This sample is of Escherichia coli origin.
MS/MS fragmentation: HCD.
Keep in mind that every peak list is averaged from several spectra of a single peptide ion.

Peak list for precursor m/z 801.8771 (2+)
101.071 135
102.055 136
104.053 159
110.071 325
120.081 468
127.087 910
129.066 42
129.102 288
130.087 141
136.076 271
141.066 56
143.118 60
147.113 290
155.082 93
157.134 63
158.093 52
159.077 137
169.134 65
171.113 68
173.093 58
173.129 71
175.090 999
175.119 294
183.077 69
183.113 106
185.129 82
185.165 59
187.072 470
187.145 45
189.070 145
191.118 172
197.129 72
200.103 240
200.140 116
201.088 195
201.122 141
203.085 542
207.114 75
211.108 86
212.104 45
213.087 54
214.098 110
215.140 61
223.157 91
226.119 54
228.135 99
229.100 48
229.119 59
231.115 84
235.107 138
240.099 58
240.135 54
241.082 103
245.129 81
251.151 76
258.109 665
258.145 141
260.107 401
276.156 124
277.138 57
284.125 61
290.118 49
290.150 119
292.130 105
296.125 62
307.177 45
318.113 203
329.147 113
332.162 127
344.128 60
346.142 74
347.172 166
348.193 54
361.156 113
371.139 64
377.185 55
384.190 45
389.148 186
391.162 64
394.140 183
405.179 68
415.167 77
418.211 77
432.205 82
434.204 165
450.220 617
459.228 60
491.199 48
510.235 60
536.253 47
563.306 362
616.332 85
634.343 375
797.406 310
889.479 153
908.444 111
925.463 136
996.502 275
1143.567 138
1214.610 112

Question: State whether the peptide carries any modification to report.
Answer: No reportable modification.

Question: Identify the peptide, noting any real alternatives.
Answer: AMGEAFAQYALSSEK
Certainty: 99%
Other contenders: none close

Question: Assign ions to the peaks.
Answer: a2 (175.090); internal GEA (258.109); y4 (450.220); b2 (203.085); internal GE (187.072); imm. F (120.081); b3 (260.107); y6 (634.343); y5 (563.306); y7 (797.406); y1 (147.113); y1-H2O (129.102); y9 (996.502); imm. Y (136.076); internal AQ (200.103); internal MGE (318.113); internal EA (201.088); b4 (389.148); internal FAQ (347.172); internal AQYA (434.204); imm. M (104.053); internal MG (189.070); y2-H2O (258.145); y1-NH3 (130.087); internal LS (201.122); y10 (1143.567); internal YA (235.107); internal GE-CO (159.077); imm. E (102.055); y8 (925.463); imm. Q (101.071); y2 (276.156); internal AFA (290.150); a4 (361.156); y11 (1214.610); y8-NH3 (908.444); internal LS-H2O (183.113); internal QY (292.130); y6-H2O (616.332); y4-H2O (432.205); internal AL (185.129); internal AFAQ (418.211); internal YA-CO (207.114); internal LS-CO (173.129); internal EA-H2O (183.077); internal GEAF (405.179); b4-H2O (371.139); internal AL-CO (157.134); internal FAQY (510.235); internal EA-CO (173.093); internal GEA-H2O (240.099); internal YAL (348.193)

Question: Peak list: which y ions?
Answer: y1, y2, y4, y5, y6, y7, y8, y9, y10 and y11.